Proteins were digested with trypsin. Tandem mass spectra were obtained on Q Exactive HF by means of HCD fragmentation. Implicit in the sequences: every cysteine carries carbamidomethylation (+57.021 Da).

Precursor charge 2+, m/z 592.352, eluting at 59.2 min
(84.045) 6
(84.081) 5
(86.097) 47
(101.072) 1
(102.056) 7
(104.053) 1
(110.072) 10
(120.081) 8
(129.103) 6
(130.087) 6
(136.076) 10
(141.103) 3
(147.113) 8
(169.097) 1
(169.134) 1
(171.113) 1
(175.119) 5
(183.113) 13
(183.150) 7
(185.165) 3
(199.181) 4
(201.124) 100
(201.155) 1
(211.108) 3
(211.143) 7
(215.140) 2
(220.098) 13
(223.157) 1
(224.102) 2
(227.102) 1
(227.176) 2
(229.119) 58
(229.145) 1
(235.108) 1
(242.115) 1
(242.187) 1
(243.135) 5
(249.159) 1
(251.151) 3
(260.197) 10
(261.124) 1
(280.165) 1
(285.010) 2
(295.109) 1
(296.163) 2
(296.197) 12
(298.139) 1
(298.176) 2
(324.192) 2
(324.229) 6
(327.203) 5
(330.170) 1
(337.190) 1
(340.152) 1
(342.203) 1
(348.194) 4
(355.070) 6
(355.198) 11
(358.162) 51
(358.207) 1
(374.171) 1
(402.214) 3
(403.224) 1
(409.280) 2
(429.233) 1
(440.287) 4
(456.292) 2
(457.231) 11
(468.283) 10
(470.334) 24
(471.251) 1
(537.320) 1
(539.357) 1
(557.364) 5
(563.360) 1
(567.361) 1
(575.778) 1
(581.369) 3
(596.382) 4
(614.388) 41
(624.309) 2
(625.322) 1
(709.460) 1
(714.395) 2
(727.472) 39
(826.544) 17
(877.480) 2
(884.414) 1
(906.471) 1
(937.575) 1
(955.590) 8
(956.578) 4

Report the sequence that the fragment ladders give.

Charge 2+ and m/z 592.352 put the neutral mass of the precursor at 1182.689 Da.

The y ions, taken from the C-terminus, build up from water plus a proton (19.018):
y1 147.113: +128.095 = K
y2 260.197: +113.084 = L/I
y4 470.334: +210.137 = possibly L/I + P (order not shown)
y5 557.364: +87.030 = S
y6 614.388: +57.024 = G
y7 727.472: +113.084 = L/I
y8 826.544: +99.072 = V
y9 955.590: +129.046 = E
From the last y ion up to MH+: 228.11 = possibly D + L/I, or E + V, or M + P (order not shown)

From the N-terminus, the b series, with one proton (1.007) as its origin:
b2 229.119: +228.112 = possibly D + L/I, or E + V, or M + P (order not shown)
b3 358.162: +129.043 = E
b4 457.231: +99.069 = V

Together the steps give [228.112 Da]EVLGS[210.137 Da]LK, with each open stretch written as its mass. Each L may be isoleucine.

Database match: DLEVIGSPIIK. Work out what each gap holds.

228.112: DL, 228.111 by calculation
210.137: PI, 210.137 by calculation
Whole peptide: calculated 1182.686 Da, measured 1182.689.

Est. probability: 99%
Annotation:
147.113  y1+
260.197  y2+
470.334  y4+
557.364  y5+
614.388  y6+
727.472  y7+
826.544  y8+
955.590  y9+
229.119  b2+
358.162  b3+
457.231  b4+
129.103  y1-H2O+
130.087  y1-NH3+
242.187  y2-H2O+
539.357  y5-H2O+
596.382  y6-H2O+
709.460  y7-H2O+
937.575  y9-H2O+
211.108  b2-H2O+
340.152  b3-H2O+
201.124  a2+
330.170  a3+
429.233  a4+
171.113  IG internal
183.150  PI-CO internal
199.181  II-CO internal
211.143  PI internal
215.140  LE-CO internal
224.102  GSP-H2O internal
227.176  II internal
242.115  GSP internal
243.135  LE internal
280.165  SPI-H2O internal
298.176  SPI internal
324.192  LEV-H2O internal
324.229  PII internal
342.203  LEV internal
355.198  IGSP internal
84.045  immonium E-H2O
84.081  immonium K-NH3
86.097  immonium L/I
102.056  immonium E